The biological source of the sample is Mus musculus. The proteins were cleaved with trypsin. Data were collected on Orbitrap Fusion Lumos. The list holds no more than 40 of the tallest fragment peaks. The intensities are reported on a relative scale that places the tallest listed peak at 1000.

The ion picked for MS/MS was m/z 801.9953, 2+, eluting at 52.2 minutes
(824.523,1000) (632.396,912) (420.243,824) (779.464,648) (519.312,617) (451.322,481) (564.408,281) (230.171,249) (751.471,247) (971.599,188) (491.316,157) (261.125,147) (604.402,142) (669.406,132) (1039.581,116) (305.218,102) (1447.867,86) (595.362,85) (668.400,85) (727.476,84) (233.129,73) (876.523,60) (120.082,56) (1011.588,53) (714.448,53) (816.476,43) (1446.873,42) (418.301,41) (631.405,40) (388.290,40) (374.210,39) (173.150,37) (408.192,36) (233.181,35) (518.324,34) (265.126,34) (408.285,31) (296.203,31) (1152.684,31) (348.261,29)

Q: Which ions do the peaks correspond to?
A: y1 = 451.322 | y2 = 564.408 | y3 = 727.476 | y4 = 824.523 | y5 = 971.599 | b1 = 420.243 | b2 = 519.312 | b3 = 632.396 | b4 = 779.464 | b5 = 876.523 | b6 = 1039.581 | a2 = 491.316 | a3 = 604.402 | a4 = 751.471 | a6 = 1011.588 | int PY-CO = 233.129 | int PY = 261.125 | int PYI = 374.210 | int FPY = 408.192 | Imm-F = 120.082 | whole tag = 305.218

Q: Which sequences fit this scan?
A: [TMTpro]-DVLFPYIK[TMTpro] (99%)

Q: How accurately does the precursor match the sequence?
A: Calculated m/z 801.9912 implies an error of +5.1 ppm.